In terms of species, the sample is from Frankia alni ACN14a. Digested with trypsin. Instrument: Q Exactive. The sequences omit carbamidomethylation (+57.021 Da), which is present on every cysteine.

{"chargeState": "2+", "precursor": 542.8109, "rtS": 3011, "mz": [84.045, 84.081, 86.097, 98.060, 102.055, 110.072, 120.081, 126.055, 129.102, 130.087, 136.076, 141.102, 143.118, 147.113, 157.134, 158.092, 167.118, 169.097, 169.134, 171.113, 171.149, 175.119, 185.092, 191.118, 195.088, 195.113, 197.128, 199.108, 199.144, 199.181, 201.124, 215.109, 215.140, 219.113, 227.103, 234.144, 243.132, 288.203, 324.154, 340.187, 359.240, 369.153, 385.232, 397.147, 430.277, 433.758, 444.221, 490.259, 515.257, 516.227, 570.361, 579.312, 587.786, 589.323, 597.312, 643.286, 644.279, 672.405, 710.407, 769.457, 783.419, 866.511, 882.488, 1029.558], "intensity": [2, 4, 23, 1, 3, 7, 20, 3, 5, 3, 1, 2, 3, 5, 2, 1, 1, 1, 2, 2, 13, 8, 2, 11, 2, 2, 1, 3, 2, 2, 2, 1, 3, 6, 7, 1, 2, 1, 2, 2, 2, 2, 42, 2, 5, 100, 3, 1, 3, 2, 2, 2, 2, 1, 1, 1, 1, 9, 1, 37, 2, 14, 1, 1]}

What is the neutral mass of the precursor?
1083.607 Da [(m/z − 1.00728) × 2].

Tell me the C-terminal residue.
Arginine, symbol R.

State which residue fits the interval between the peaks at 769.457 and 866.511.
gap=97.054; residue=proline (P); residue mass=97.053

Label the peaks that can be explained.
y1 +R = 175.119 | y2 +L = 288.203 | y3 +A = 359.240 | y4 +A = 430.277 | y6 +EL = 672.405 | y7 +P = 769.457 | y7++ = 385.232 | y8 +P = 866.511 | y8++ = 433.758 | b2 +FA = 219.113 | y1-NH3 = 158.092 | a2 = 191.118 | internal AP-CO = 141.102 | internal PP-CO = 167.118 | internal AP = 169.097 | internal PP = 195.113 | internal PE-CO = 199.108 | internal EL-CO = 215.140 | internal PE = 227.103 | internal EL = 243.132 | internal PPE = 324.154 | internal PEL = 340.187 | internal PPELAA = 579.312 | immonium E-H2O = 84.045 | immonium L/I = 86.097 | immonium E = 102.055 | immonium F = 120.081

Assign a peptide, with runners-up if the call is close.
FAPPELAALR 99%